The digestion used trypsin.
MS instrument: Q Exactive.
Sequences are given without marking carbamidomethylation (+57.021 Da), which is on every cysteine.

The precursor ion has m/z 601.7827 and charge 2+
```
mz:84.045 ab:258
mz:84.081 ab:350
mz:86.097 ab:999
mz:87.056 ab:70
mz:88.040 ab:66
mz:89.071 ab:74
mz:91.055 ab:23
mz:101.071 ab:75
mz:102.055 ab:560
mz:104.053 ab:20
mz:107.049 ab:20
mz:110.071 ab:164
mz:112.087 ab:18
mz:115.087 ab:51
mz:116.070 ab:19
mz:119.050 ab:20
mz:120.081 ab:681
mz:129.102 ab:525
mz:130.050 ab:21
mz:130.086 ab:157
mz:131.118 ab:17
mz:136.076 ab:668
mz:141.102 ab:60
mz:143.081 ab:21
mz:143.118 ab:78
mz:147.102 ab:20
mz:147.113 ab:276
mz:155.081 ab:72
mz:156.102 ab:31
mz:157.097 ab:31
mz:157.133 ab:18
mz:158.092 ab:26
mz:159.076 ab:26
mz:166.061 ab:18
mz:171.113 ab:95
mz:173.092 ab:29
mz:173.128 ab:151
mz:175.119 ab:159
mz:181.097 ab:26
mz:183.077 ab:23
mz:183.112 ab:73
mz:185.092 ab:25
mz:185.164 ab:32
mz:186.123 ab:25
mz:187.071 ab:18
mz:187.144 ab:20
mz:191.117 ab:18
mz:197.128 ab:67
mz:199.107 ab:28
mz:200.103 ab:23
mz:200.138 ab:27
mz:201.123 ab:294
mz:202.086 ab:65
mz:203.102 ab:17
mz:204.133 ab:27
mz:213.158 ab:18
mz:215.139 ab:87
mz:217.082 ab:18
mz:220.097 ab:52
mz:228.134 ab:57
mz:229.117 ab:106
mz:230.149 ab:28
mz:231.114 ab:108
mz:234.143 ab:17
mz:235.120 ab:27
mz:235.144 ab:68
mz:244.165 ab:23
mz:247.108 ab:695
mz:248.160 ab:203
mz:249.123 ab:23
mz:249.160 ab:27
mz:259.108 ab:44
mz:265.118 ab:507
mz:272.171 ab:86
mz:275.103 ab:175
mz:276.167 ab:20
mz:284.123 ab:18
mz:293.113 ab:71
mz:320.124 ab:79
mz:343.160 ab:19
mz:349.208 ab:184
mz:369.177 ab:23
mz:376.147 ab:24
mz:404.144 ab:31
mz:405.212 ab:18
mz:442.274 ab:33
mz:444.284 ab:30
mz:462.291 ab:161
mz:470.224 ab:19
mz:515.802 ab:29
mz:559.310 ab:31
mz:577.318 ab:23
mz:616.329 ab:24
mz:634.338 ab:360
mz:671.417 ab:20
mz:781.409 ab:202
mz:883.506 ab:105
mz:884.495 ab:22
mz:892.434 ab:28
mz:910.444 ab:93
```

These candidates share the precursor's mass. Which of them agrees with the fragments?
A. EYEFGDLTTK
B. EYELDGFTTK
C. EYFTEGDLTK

A fits best. b and y ions that find a matching peak: 9 for A, 6 for B and 4 for C.

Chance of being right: 99%
Explained peaks: imm. L/I at 86.097 | imm. F at 120.081 | imm. Y at 136.076 | a1 at 102.055 | y1-18 at 129.102 | a2 at 265.118 | y6 at 634.338 | imm. K-17 at 84.081 | int DL-28 at 201.123 | y1 at 147.113 | imm. E-18 at 84.045 | y2 at 248.160 | y7 at 781.409 | y3 at 349.208 | b2-18 at 275.103 | y4 at 462.291 | y1-17 at 130.086 | int DL at 229.117 | y8 at 910.444 | int LT at 215.139 | int FGD at 320.124 | b2 at 293.113 | int LT-18 at 197.128 | imm. D at 88.040 | b3-18 at 404.144 | y5-18 at 559.310 | y4-18 at 444.284 | y2-18 at 230.149 | y8-18 at 892.434 | int TT-18 at 185.092 | y6-18 at 616.329 | y5 at 577.318 | int LT-28 at 187.144 | int TT at 203.102